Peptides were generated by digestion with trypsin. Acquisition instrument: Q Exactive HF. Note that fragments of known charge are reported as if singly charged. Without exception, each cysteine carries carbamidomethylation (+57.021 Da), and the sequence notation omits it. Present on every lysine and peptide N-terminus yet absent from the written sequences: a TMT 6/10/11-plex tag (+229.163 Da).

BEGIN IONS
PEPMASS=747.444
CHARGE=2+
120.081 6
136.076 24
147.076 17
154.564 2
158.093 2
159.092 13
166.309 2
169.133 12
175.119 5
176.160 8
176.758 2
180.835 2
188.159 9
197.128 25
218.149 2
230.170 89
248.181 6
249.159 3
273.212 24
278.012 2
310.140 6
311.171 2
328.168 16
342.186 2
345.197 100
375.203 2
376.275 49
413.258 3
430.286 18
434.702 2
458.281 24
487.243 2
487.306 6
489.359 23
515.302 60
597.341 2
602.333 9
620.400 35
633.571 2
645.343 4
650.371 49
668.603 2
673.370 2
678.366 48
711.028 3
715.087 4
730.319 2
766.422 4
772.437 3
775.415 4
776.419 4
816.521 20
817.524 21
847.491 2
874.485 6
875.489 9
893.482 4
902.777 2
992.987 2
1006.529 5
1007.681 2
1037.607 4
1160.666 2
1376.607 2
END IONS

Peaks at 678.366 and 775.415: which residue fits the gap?
Taking the difference yields 97.049, in agreement with proline (P), residue mass 97.053.

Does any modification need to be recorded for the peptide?
None to report.

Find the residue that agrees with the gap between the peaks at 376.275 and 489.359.
Between the peaks lies a gap of 113.084, matching leucine or isoleucine (L/I), for which the residue mass is 113.084.

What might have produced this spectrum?
DIGYPVMIK
How sure: secure, 99%
Could also be: -

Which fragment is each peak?
Imm-Y 136.076, int(PV-CO) 169.133, int(PV) 197.128, whole tag 230.170, int(PVM) 328.168, b1 345.197, y1 376.275, a2 430.286, b2 458.281, a3 487.306, y2 489.359, b3 515.302, y3 620.400, a4 650.371, b4 678.366, b5 775.415, y5 816.521, y5 M+1 817.524, b6 874.485

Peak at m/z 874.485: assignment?
The peak at m/z 874.485 is assigned to b6, which represents the first 6 residues (DIGYPV), charge 1+.